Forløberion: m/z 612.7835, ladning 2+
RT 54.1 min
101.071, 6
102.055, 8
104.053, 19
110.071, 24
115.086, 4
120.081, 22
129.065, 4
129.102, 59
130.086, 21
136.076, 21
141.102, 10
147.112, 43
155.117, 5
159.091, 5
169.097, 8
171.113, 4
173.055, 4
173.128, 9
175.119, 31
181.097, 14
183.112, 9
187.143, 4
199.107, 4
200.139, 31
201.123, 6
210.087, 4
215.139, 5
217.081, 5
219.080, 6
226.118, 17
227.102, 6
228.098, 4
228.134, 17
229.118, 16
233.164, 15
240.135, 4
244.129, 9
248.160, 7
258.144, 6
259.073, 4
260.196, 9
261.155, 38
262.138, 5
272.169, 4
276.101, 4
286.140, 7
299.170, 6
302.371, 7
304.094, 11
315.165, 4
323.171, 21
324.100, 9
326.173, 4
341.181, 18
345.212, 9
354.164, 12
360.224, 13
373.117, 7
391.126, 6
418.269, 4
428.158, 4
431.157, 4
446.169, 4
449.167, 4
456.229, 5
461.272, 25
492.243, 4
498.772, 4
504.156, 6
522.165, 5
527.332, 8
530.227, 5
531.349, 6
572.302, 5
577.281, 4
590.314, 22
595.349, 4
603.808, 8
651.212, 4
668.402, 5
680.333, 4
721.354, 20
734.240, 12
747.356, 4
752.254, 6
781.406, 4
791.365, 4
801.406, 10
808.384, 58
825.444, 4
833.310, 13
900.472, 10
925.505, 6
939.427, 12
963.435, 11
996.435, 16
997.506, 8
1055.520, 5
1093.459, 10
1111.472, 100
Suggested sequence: IN[Deamidated]GMSMETVNK - 99%
Mods: deamidation on N2
Formula: C49H85N13O19S2
Mass error: -0.1 ppm
Precursor neutral mass: 1223.552 Da
Residues whose order the peaks leave open: none
Annotation: y1 147.112; y2 261.155; y3 360.224; y4 461.272; y5 590.314; y6 721.354; y7 808.384; y8 939.427; y10 1111.472; b2 229.118; b3 286.140; y1-H2O 129.102; y1-NH3 130.086; y2-NH3 244.129; y5-H2O 572.302; y7-NH3 791.365; y10-H2O 1093.459; a2 201.123; a3 258.144; int(GMS) 276.101; int(N[Deamidated]GM) 304.094; int(TVN) 315.165; int(N[Deamidated]GMS) 391.126; int(SMET) 449.167; Imm-E 102.055; Imm-M 104.053

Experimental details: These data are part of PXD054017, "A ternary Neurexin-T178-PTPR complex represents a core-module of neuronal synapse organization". The study covers Mus musculus and Rattus norvegicus. Recorded for this sample: material: brain membrane fraction; treatment: none (input membranes); method: Q Exactive HF-X, HCD top25. Proteins were subjected to digestion with trypsin. Precursors were fragmented using HCD.